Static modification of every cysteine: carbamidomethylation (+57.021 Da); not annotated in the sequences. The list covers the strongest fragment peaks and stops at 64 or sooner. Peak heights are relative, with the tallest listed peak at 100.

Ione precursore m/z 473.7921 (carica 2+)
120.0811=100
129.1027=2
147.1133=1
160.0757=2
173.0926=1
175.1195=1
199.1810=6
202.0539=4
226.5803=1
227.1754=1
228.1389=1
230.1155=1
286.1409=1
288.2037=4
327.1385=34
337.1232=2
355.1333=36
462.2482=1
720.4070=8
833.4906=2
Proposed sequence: ILGIFDLR (confidence 0.80); alternatively LLDKAMKK (confidence 0.05); alternatively something else (confidence 0.15)
Interpreted peaks for the first candidate:
120.0811	imm F
175.1195	y1+
199.1810	a2+
227.1754	b2+
288.2037	y2+
720.4070	y6+
833.4906	y7+

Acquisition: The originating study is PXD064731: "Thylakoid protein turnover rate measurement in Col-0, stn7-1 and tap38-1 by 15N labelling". The material is from Arabidopsis thaliana. Experimental condition: strain: Col-0; genotype: wild type; treatment: 15N metabolic labelling. The digestion used trypsin. For these measurements the instrument was Orbitrap Exploris 240 and fragmentation was done by HCD.